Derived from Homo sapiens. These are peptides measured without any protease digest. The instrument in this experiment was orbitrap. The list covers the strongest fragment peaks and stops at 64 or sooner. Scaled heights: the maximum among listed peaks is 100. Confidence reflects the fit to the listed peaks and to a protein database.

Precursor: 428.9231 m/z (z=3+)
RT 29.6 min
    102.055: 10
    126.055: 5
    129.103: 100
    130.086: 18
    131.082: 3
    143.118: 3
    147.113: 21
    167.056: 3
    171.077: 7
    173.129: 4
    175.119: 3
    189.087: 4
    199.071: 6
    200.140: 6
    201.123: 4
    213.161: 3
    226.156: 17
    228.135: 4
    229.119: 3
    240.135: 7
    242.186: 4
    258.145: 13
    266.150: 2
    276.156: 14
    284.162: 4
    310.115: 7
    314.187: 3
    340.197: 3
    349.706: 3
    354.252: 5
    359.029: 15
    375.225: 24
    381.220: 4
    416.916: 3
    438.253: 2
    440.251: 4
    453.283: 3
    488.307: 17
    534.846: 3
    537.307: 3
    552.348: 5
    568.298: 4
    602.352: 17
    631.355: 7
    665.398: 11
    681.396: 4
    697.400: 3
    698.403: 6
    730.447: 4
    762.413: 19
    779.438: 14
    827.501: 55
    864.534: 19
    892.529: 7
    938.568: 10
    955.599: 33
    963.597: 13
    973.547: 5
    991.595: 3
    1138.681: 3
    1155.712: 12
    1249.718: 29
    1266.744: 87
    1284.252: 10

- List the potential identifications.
  ESIKPKNIVEK (prob. 99%)

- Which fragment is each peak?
  147.113 [y1 +K], 276.156 [y2 +E], 375.225 [y3 +V], 488.307 [y4 +I], 602.352 [y5 +N], 730.447 [y6 +K], 827.501 [y7 +P], 955.599 [y8 +K], 534.846 [y9^2+ +I], 1155.712 [y10 +S], 129.103 [y1-H2O], 130.086 [y1-NH3], 258.145 [y2-H2O], 938.568 [y8-NH3], 1138.681 [y10-NH3], 199.071 [b2-H2O], 440.251 [b4-H2O], 537.307 [b5-H2O], 665.398 [b6-H2O], 779.438 [b7-H2O], 892.529 [b8-H2O], 991.595 [b9-H2O], 102.055 [a1], 189.087 [a2], 173.129 [internal-SI-CO], 200.140 [internal-NI-CO], 201.123 [internal-SI], 213.161 [internal-IV], 226.156 [internal-KP], 228.135 [internal-NI], 229.119 [internal-VE], 242.186 [internal-IK], 340.197 [internal-PKN], 354.252 [internal-KPK], 453.283 [internal-PKNI], 552.348 [internal-PKNIV], 681.396 [internal-PKNIVE]

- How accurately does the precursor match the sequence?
  m/z (calc) = 428.9222; error = +2.0 ppm.

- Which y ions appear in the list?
  y1, y2, y3, y4, y5, y6, y7, y8, y9 and y10.